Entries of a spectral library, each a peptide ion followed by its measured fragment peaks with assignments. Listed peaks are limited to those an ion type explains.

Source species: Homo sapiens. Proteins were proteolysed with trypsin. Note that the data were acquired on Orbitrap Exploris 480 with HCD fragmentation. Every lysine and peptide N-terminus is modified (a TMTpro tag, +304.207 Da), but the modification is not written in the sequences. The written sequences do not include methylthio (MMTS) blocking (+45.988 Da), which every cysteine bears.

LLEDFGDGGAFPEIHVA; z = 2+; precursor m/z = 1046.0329
110.071[100] <immonium H>
120.081[45] <immonium F>
209.139[24] <int(HV-CO)>
227.103[39] <int(PE)>
237.135[41] <int(HV)>
326.183[30] <y3>
418.298[53] <b1>
531.382[34] <b2>
660.424[25] <b3>
775.455[64] <b4>
1094.564[27] <b7>
1208.613[30] <b9>
1279.658[21] <b10>
Est. probability: 99%

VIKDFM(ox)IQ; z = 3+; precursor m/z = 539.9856
120.081[65] <immonium F>
147.077[58] <y1>
260.161[11] <y2>
305.214[19] <whole tag>
376.289[10] <a1>
404.283[37] <b1>
475.338[11] <b3++>
517.367[11] <b2>
532.852[100] <b4++>
548.337[12] <int(KD)>
606.386[28] <b5++>
661.424[5] <int(IKD)>
679.906[7] <b6++>
Est. probability: 99%

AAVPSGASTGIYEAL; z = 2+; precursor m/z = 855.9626
136.076[28] <immonium Y>
159.077[2] <int(AS)>
203.139[5] <y2>
224.103[11] <int(PSG-H2O)>
242.114[4] <int(PSG)>
265.119[10] <int(YE-CO)>
293.114[15] <int(YE)>
305.215[5] <whole tag>
313.151[8] <int(PSGA)>
364.149[3] <int(YEA)>
376.252[11] <b1>
447.289[35] <b2>
518.362[7] <a3>
546.357[100] <b3>
730.442[5] <b5>
787.463[14] <b6>
830.505[2] <a7>
858.501[10] <b7>
945.531[3] <b8>
1085.590[2] <b10-H2O>
1103.605[9] <b10>
Est. probability: 99%